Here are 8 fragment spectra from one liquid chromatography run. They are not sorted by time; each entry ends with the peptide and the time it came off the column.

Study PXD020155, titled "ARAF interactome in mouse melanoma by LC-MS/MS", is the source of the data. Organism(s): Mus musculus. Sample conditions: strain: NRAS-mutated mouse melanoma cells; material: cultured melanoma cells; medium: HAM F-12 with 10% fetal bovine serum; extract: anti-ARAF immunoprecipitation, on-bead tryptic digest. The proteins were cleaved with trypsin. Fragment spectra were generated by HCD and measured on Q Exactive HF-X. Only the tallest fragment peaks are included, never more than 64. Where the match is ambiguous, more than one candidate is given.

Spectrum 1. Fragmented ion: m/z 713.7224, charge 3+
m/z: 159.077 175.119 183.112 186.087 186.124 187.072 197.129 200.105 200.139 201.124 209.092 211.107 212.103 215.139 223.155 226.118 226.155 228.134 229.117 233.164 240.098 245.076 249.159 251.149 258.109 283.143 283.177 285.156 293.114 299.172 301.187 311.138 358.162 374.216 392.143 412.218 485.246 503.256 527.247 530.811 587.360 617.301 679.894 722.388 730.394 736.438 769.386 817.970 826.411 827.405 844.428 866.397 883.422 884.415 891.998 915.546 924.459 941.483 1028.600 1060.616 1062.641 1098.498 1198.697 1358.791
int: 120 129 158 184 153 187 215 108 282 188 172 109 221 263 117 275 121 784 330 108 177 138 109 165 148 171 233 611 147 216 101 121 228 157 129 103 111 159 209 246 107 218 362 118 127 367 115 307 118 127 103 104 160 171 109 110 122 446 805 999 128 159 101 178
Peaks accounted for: y1 (175.12) | y6 (722.39) | y9 (1060.62) | y9 2+ (530.81) | y10 2+ (587.36) | y12 (1358.79) | y12 2+ (679.89) | y13 2+ (736.44) | y14 2+ (817.97) | b2 (229.12) | b3 (358.16) | b2-H2O (211.11) | a2 (201.12) | internal IGQ (299.17)
Possible sequences:
1. LDEFYIGQIPLKEVTFAR - 99%
Retention time: 84.9 min

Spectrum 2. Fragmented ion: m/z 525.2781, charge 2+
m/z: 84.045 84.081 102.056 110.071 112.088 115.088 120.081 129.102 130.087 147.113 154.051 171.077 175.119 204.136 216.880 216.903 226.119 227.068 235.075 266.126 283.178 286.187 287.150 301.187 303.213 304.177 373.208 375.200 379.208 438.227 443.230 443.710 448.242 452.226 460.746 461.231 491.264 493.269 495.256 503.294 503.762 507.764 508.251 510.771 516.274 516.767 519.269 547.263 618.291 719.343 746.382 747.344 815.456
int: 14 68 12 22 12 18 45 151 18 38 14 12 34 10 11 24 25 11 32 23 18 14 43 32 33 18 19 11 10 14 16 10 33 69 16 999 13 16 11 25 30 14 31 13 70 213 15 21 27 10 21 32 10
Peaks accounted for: y1 (147.11) | y2 (303.21) | y4 (503.29) | y6 (746.38) | b2 (304.18) | b4 (547.26) | b6 (747.34) | b7 2+ (452.23) | y1-H2O (129.10) | y1-NH3 (130.09) | y2-NH3 (286.19) | y7-NH3 2+ (443.23) | b2-NH3 (287.15) | b7-NH3 2+ (443.71) | a4 (519.27) | a6 (719.34) | prec-H2O 2+ (516.27) | prec-NH3 2+ (516.77) | imm(E-H2O) (84.05) | imm(K-NH3) (84.08) | imm(E) (102.06) | imm(R-NH3) (112.09) | imm(F) (120.08)
Possible sequences:
1. FRNEAERK - 99%
Retention time: 15.6 min

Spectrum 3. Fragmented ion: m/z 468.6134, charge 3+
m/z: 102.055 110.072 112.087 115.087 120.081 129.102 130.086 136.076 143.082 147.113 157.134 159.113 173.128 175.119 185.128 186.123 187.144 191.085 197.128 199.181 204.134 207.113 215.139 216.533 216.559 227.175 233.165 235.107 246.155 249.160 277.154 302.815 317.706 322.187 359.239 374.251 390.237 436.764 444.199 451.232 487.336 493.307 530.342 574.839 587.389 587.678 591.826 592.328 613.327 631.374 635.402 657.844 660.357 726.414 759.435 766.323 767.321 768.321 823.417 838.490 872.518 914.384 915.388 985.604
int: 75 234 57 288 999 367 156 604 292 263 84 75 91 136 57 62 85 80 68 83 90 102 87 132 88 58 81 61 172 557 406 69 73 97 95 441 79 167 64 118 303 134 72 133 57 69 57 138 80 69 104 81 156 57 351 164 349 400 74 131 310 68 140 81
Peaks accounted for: y1 (147.11) | y5 (587.39) | y7 (759.44) | y8 (872.52) | y8 2+ (436.76) | y9 (985.60) | y9 2+ (493.31) | y10 2+ (574.84) | y11 2+ (631.37) | b2 (143.08) | y1-H2O (129.10) | y1-NH3 (130.09) | a2 (115.09) | internal LYI (390.24) | imm(Y) (136.08)
Possible sequences:
1. AALYIIGDKAQLK - 99%
Retention time: 52.4 min

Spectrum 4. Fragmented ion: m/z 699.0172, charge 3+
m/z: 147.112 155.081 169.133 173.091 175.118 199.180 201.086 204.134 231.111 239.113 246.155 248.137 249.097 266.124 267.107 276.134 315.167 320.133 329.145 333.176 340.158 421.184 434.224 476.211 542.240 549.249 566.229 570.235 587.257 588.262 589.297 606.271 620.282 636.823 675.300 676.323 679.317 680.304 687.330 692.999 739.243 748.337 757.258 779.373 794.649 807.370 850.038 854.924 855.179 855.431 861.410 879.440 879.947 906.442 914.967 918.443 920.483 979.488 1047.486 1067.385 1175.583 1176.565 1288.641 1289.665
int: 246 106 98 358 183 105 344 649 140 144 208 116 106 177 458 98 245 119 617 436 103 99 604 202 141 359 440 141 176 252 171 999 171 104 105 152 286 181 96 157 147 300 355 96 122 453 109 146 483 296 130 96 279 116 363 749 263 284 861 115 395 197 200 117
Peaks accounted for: y1 (175.12) | y2 (246.16) | y5 (620.28) | y6 (748.34) | y8 (918.44) | y9 (1047.49) | y10 (1175.58) | y15 2+ (879.44) | y16 2+ (914.97) | y17 2+ (979.49) | b2 (267.11) | b5 (566.23) | b6 (679.32) | b6 2+ (340.16) | b7 (807.37) | b10 2+ (589.30) | b2-H2O (249.10) | b3-H2O (320.13) | a2 (239.11) | a7 (779.37) | internal KEG (315.17)
Possible sequences:
1. HEANNLQLKEGLQNMEAR - 99%
Retention time: 40.9 min

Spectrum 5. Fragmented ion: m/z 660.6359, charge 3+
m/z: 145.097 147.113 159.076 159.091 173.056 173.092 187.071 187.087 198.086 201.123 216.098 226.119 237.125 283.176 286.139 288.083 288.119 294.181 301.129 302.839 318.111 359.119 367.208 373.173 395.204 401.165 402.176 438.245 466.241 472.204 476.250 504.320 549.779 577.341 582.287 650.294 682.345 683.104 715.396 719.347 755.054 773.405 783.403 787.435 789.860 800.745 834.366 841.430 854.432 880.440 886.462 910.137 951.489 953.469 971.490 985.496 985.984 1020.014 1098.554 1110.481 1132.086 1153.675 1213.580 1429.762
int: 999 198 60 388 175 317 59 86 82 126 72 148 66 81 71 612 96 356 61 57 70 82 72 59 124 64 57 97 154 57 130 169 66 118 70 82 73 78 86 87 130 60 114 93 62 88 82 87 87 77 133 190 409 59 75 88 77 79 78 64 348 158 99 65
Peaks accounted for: y1 (147.11) | y5 (682.35) | y6 (783.40) | y7 (854.43) | y8 (951.49) | y8 2+ (476.25) | y9 (1098.55) | y9 2+ (549.78) | y10 (1213.58) | y13 2+ (789.86) | b3 (301.13) | b4 (402.18) | internal AMD (318.11) | imm(W) (159.09)
Possible sequences:
1. GGWTYAMDFPATYTRDK - 99%
Further peaks fit a co-eluting peptide: TADGDLAGTVHPQLQDHDFEPLRPGEPIFK [z=5] - b2 (173.09) | b3 (288.12) | y2 (294.18) | y4 (504.32) | y7 (787.44) | y10 (1153.68)
Retention time: 67.1 min

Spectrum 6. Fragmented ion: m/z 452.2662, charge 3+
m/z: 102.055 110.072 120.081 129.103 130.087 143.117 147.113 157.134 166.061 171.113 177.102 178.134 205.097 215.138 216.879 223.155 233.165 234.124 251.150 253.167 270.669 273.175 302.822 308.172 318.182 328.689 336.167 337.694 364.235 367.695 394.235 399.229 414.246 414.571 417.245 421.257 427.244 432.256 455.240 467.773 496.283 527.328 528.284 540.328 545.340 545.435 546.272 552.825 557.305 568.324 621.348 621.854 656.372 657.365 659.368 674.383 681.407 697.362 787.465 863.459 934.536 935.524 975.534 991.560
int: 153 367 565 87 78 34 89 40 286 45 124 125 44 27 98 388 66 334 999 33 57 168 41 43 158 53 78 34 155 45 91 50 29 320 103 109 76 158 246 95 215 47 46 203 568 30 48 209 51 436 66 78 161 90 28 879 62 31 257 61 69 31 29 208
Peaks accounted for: y1 (147.11) | y3 (432.26) | y4 (545.34) | y4 2+ (273.18) | y5 (674.38) | y5 2+ (337.69) | y6 (787.47) | y6 2+ (394.24) | y7 (934.54) | y7 2+ (467.77) | y8 (991.56) | y8 2+ (496.28) | y9 2+ (552.83) | y10 2+ (621.35) | y10 3+ (414.57) | b2 (251.15) | b3 (364.24) | b4 (421.26) | b5 (568.32) | b6 (681.41) | b9 2+ (540.33) | y1-H2O (129.10) | y1-NH3 (130.09) | y3-H2O (414.25) | y4-H2O (527.33) | y5-H2O (656.37) | y5-NH3 (657.37) | y5-H2O 2+ (328.69) | a2 (223.16) | internal LG-CO (143.12) | internal LG (171.11) | internal GF-CO (177.10) | internal GF (205.10) | internal HLG (308.17) | internal LGF (318.18) | internal HLGF (455.24) | imm(E) (102.06) | imm(H) (110.07) | imm(F) (120.08) | y10 2+ M+1 (621.85)
Possible sequences:
1. LHLGFIEIREK - 99%
Retention time: 56.3 min

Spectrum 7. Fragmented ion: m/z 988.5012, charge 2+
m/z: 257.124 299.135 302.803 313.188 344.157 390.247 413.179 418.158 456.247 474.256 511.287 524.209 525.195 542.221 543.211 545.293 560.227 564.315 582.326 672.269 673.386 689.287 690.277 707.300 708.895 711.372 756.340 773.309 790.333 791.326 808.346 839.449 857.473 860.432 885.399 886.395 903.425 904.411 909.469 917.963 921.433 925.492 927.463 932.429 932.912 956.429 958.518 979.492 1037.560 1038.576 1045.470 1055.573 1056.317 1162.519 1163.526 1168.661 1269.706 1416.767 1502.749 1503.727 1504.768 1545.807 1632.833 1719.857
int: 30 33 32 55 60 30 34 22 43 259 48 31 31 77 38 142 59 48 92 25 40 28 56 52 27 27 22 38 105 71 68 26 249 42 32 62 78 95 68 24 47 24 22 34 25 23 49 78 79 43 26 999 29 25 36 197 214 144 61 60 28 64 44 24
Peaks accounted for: y4 (474.26) | y5 (545.29) | y6 (673.39) | y8 (857.47) | y9 (958.52) | y10 (1055.57) | y11 (1168.66) | y12 (1269.71) | y13 (1416.77) | y13 2+ (708.90) | y14 (1545.81) | y15 (1632.83) | y16 (1719.86) | y16 2+ (860.43) | b3 (257.12) | b4 (344.16) | b6 (560.23) | b7 (707.30) | b8 (808.35) | b9 (921.43) | b15 (1502.75) | y4-H2O (456.25) | y8-H2O (839.45) | y10-H2O (1037.56) | b5-H2O (413.18) | b6-H2O (542.22) | b6-NH3 (543.21) | b7-H2O (689.29) | b7-NH3 (690.28) | b8-H2O (790.33) | b8-NH3 (791.33) | b9-H2O (903.43) | b9-NH3 (904.41) | prec-H2O 2+ (979.49) | internal PSK (313.19) | internal NSSE (418.16) | internal PTPSK (511.29) | internal PTPSKA (582.33)
Possible sequences:
1. AANSSEFTLPTPSKAPTEK - 99%
Retention time: 47.4 min

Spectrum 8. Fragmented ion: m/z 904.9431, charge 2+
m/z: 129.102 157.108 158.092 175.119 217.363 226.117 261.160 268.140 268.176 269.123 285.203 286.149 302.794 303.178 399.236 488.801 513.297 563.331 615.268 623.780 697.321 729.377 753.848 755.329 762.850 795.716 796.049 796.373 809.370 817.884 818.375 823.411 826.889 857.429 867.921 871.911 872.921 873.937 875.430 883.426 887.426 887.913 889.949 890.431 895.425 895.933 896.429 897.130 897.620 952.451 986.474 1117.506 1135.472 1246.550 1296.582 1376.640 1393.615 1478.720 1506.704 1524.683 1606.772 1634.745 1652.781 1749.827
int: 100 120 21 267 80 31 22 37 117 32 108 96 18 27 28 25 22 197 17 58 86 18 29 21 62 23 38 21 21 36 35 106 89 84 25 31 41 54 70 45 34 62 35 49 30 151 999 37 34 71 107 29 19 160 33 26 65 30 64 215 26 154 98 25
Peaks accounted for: y1 (175.12) | y2 (303.18) | y4 (563.33) | y6 (823.41) | y7 (952.45) | y10 (1296.58) | y12 (1524.68) | y12 2+ (762.85) | y13 (1652.78) | y13 2+ (826.89) | b2 (285.20) | b4 (513.30) | b7 (857.43) | b8 (986.47) | b9 (1117.51) | b10 (1246.55) | b10 2+ (623.78) | b11 (1393.62) | b11 2+ (697.32) | b12 (1506.70) | b12 2+ (753.85) | b13 (1634.75) | b13 2+ (817.88) | y1-H2O (157.11) | y1-NH3 (158.09) | y2-NH3 (286.15) | y3-NH3 (399.24) | y13-NH3 2+ (818.38) | b2-NH3 (268.18) | b10-NH3 2+ (615.27) | b13-NH3 2+ (809.37) | a13 (1606.77) | prec-H2O 2+ (895.93) | prec-NH3 2+ (896.43) | internal FI (261.16)
Possible sequences:
1. RKPMSQEEMEFIQR - 99%
Retention time: 37.2 min